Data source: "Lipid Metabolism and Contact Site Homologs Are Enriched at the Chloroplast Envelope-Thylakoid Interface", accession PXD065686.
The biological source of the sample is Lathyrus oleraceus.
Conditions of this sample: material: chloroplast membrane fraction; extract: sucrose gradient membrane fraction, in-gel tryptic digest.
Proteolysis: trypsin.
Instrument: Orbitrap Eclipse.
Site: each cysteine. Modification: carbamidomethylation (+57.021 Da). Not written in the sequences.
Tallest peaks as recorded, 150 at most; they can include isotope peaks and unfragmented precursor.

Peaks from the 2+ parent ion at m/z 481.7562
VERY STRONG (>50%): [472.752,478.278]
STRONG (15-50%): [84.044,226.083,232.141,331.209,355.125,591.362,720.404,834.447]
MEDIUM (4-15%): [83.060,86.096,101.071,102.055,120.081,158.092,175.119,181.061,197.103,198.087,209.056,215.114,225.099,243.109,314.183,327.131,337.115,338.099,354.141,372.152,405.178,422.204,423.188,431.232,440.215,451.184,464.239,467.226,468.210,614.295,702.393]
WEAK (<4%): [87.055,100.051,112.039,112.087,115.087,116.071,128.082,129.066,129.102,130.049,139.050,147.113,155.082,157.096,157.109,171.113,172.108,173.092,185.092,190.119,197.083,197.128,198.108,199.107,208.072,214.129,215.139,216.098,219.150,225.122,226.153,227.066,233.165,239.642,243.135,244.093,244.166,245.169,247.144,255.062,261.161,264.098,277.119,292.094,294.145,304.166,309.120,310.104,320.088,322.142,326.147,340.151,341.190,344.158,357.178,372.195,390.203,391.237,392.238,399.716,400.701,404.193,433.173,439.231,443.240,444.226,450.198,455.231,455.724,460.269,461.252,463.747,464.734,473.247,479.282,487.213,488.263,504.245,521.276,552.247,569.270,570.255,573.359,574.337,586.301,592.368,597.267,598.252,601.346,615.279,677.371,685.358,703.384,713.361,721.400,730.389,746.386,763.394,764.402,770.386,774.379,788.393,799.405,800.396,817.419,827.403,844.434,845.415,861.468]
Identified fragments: y1 +R at 175.12 | y2 +G at 232.14 | y3 +V at 331.21 | y4 +F at 478.28 | y4^2 at 239.64 | y5 +L at 591.36 | y6 +E at 720.40 | y7 +N at 834.45 | b2 +QN at 243.11 | b3 +E at 372.15 | b7 at 788.39 | y1-H2O at 157.11 | y1-NH3 at 158.09 | y2-H2O at 214.13 | y3-NH3 at 314.18 | y4-H2O at 460.27 | y4-NH3 at 461.25 | y5-NH3 at 574.34 | y6-H2O at 702.39 | y6-NH3 at 703.38 | y7-NH3 at 817.42 | b2-H2O at 225.10 | b2-NH3 at 226.08 | b3-H2O at 354.14 | b3-NH3 at 355.13 | b4-H2O at 467.23 | b4-NH3 at 468.21 | b5-H2O at 614.30 | b5-NH3 at 615.28 | b6-H2O at 713.36 | b7-H2O at 770.39 | a1 at 101.07 | a2 at 215.11 | a3 at 344.16 | prec-H2O^2 at 472.75 | prec-NH3^2 at 473.25 | int(VG-CO) at 129.10 | int(VG) at 157.10 | int(EL-CO) at 215.14 | int(NE-CO) at 216.10 | int(FV-CO) at 219.15 | int(EL-H2O) at 225.12 | int(LF-CO) at 233.17 | int(EL) at 243.14 | int(NE) at 244.09 | int(FV) at 247.14 | int(LF) at 261.16 | int(FVG) at 304.17 | int(NEL) at 357.18 | int(ELF-H2O) at 372.20 | int(ELF) at 390.20 | int(NELF) at 504.25 | immonium E-H2O at 84.04 | immonium L/I at 86.10 | immonium N at 87.06 | immonium E at 102.06 | immonium R-NH3 at 112.09 | immonium F at 120.08 | y4 iso1 at 479.28 | y5 iso1 at 592.37
Top hit: QNELFVGR (prob. 0.99)
Modifications: none
Elemental formula: C42H67N13O13
Backbone bonds with an ion: 7 of 7
Taxon: Pisum sativum